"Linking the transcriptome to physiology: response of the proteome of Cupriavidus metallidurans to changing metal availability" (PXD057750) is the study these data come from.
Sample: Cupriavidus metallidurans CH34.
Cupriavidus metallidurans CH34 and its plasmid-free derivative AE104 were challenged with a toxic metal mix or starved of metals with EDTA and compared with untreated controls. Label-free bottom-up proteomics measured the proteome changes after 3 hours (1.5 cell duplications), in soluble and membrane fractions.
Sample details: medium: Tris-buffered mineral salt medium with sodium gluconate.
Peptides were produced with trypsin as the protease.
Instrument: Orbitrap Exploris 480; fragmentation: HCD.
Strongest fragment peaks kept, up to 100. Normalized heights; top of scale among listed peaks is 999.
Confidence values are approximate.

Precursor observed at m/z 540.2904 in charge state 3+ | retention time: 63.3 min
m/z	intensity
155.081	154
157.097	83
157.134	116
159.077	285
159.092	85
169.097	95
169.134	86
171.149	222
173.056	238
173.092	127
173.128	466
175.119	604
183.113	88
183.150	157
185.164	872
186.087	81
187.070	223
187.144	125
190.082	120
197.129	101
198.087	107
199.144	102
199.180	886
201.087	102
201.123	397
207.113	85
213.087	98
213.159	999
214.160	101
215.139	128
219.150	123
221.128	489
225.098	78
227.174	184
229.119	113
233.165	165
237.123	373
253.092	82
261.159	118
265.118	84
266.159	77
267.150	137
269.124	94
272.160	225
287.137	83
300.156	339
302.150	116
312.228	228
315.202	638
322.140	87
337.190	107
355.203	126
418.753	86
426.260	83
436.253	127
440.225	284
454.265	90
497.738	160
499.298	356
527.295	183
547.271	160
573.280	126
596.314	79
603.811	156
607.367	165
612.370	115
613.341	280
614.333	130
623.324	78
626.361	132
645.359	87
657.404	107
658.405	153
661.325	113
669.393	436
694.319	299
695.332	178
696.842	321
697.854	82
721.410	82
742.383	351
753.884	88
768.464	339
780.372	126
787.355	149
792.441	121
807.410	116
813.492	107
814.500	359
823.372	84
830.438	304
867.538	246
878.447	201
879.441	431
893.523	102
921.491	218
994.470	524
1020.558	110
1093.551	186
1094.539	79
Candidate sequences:
1. IIADLVDHENPQVR, very strong, 99%
Theoretical neutral mass: 1617.8475 Da; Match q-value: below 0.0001; Precursor neutral mass: 1617.849 Da; Order not shown by the fragments: P11-V13
Marked peaks:
- a2+, 199.180
- y1+, 175.119
- y8+, 994.470
- y7+, 879.441
- y4+, 499.298
- y6+, 742.383
- IAD internal, 300.156
- y12++, 696.842
- y7++, 440.225
- y5+, 613.341
- b2+, 227.174
- y8++, 497.738
- y9++, 547.271
- y10++, 603.811
- y11++, 661.325
- y5-NH3+, 596.314
Further peaks fit a co-eluting peptide: GASAVTLVEANPHVVR/3 at m/z 540.63, with b4+ 287.137, y5+ 607.367, y6+ 721.410, y7+ 792.441, y8+ 921.491, y9+ 1020.558